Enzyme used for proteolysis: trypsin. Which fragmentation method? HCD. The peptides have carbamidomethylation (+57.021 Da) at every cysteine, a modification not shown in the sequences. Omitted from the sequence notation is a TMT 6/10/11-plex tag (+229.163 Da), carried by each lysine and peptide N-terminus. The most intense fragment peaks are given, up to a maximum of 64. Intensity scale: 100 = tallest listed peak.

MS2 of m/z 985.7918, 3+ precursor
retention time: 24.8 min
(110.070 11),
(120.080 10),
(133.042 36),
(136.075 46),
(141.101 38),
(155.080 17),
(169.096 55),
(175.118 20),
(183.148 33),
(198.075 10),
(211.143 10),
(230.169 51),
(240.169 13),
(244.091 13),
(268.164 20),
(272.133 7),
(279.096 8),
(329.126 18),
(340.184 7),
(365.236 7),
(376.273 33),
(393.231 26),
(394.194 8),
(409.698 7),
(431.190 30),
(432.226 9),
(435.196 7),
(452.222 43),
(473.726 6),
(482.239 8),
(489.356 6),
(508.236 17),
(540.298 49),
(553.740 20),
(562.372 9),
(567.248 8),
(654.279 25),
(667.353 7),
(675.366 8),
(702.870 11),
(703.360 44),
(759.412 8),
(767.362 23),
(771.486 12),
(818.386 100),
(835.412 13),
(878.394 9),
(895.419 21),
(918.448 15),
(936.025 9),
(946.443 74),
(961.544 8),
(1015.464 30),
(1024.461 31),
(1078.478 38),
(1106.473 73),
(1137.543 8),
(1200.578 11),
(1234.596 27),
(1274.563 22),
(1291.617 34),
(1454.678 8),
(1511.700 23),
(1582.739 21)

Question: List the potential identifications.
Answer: YFYDQCPAVAGYGPIEQLSDYNR (prob. 0.99)

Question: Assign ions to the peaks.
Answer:
120.080 → imm. F
133.042 → imm. C(cam)
136.075 → imm. Y
141.101 → int PA-CO
155.080 → int GP
169.096 → int PA
175.118 → y1
183.148 → int PI-CO
211.143 → int PI
230.169 → tag ion
244.091 → int DQ
268.164 → int PAV
272.133 → y2-NH3
279.096 → int YD
329.126 → int CPA
340.184 → int PIE
365.236 → a1
393.231 → b1
435.196 → y3-NH3
452.222 → y3
540.298 → b2
567.248 → y4
654.279 → y5
675.366 → a3
703.360 → b3
767.362 → y6
818.386 → b4
878.394 → y7-NH3
895.419 → y7
918.448 → a5
946.443 → b5
1024.461 → y8
1078.478 → a6
1106.473 → b6
1137.543 → y9
1234.596 → y10
1274.563 → b8
1291.617 → y11
1454.678 → y12
1511.700 → y13
1582.739 → y14

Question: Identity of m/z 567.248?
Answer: The signal at m/z 567.248 is annotated y4: the last 4 residues (DYNR), charge 1+.

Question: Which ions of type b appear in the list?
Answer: b1, b2, b3, b4, b5, b6 and b8.

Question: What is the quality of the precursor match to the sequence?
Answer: That is an error of -7.2 ppm, since the calculated m/z is 985.7989.